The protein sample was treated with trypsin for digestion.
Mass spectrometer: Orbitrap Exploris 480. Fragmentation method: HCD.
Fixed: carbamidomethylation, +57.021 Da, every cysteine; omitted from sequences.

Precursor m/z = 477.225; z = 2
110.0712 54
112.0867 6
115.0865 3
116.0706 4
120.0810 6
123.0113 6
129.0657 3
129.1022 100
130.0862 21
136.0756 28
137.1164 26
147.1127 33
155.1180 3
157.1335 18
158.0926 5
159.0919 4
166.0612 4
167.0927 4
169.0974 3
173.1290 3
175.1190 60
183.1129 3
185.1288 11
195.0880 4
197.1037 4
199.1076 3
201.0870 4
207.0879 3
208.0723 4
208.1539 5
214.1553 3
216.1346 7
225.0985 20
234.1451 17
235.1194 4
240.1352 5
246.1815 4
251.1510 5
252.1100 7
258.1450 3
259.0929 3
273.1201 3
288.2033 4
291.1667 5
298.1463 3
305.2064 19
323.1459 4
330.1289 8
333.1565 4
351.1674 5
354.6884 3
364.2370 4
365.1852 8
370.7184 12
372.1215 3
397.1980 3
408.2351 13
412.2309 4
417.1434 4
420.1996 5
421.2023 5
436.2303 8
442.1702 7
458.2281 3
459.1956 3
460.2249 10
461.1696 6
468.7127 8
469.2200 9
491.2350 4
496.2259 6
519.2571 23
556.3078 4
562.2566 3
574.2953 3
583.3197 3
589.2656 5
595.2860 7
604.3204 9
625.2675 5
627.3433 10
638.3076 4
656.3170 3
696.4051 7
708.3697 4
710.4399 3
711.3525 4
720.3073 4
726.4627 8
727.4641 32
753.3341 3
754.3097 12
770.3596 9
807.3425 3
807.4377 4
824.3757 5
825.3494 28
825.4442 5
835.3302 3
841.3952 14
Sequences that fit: {"KAEEMMSK": "confident"}
PTMs: none; Chemical formula: C38H68N10O14S2; Calculated monoisotopic mass: 952.4358 Da; Matched intensity: 28%; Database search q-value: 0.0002; Neutral mass: 952.435 Da; Residues whose order the peaks leave open: none
Marked peaks: 129.1022 [y1-H2O] | 130.0862 [y1-NH3] | 147.1127 [y1] | 183.1129 [b2-NH3] | 216.1346 [y2-H2O] | 234.1451 [y2] | 365.1852 [y3] | 458.2281 [b4] | 468.7127 [precursor-NH3++] | 496.2259 [y4] | 589.2656 [b5] | 625.2675 [y5] | 720.3073 [b6] | 754.3097 [y6] | 807.3425 [b7] | 825.3494 [y7]